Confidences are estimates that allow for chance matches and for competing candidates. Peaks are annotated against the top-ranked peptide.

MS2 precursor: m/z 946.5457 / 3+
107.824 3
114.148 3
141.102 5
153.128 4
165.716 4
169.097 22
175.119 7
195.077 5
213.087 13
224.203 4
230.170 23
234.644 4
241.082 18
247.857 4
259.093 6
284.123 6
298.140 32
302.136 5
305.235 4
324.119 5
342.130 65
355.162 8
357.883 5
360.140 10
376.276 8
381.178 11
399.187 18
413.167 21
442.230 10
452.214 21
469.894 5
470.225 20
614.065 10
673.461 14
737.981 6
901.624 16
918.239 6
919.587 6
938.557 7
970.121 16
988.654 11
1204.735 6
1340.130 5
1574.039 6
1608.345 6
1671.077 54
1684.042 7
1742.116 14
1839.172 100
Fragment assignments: 1839.172: y11 | 342.130: b3-H2O | 1671.077: y9 | 298.140: int. PAE | 230.170: intact tag | 169.097: int. AP | 413.167: b4-H2O | 470.225: int. PAETA | 399.187: int. ETAP | 241.082: b2-H2O | 901.624: y4 | 673.461: y6(2+) | 1742.116: y10 | 988.654: y5 | 360.140: b3 | 376.276: y1 | 1574.039: y8 | 737.981: y7(2+) | 259.093: b2 | 284.123: int. ETA-H2O | 302.136: int. ETA | 141.102: int. AP-CO
Shortlist: {"(ac)-SETAPAETAVPAPVEK(tmt)SPAK(tmt)K(tmt)": "firm"}
PTMs: acetylation on the N-terminus, a TMT 6/10/11-plex tag on K16, a TMT 6/10/11-plex tag on K20 and a TMT 6/10/11-plex tag on K21 | Matched intensity: 72% | Backbone bonds with an ion: 11 of 20 | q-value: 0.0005 | Protein: H1.5 linker histone, cluster member (H1-5, A0A8C0P557) | Taxon: Canis lupus

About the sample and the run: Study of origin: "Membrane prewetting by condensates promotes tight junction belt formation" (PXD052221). Species of origin: Canis lupus familiaris. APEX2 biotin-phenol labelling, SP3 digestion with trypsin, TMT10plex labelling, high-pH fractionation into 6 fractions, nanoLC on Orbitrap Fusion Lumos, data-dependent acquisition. Recorded for this sample: strain: MDCK-II. The digest was prepared with trypsin. Analysis was carried out on Orbitrap Fusion Lumos.